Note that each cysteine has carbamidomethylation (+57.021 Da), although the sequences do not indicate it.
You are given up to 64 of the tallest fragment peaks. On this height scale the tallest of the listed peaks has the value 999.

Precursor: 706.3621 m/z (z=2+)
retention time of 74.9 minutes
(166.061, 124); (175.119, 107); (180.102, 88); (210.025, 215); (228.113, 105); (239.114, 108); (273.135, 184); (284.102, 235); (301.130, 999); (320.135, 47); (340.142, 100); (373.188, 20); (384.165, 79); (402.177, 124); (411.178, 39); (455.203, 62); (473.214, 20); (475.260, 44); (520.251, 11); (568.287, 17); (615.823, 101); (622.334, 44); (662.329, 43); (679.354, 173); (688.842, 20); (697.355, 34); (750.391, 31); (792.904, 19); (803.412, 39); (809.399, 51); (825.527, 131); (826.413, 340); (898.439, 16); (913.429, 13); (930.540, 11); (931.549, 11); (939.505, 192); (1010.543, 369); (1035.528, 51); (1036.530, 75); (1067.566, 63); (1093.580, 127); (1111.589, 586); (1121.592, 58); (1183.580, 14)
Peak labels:
175.119	y(1)
239.114	HT internal
273.135	a(2)
301.130	b(2)
384.165	b(3)-H2O
402.177	b(3)
455.203	b(4)-H2O
473.214	b(4)
475.260	y(4)
568.287	b(5)-H2O
615.823	y(11)-H2O 2+
622.334	y(5)
662.329	y(6)-NH3
679.354	y(6)
697.355	precursor-H2O 2+
809.399	y(7)-NH3
826.413	y(7)
939.505	y(8)
1010.543	y(9)
1093.580	y(10)-H2O
1111.589	y(10)
Top hit: YHTAIFGFSVNR (near certain, 99%)
Modifications: none | Elemental formula: C66H94N18O17 | Calculated mass: 1410.7044 Da | Precursor error: +3.7 ppm | Bonds covered: 8 of 11 | Source protein: Apolipoprotein B-100 (apoba, A0A1S3SQ44)

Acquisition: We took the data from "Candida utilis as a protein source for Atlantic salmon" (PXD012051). Organism of origin: Salmo salar. Sample conditions: material: blood plasma. Protein digestion was performed with trypsin. Acquisition instrument: Q Exactive.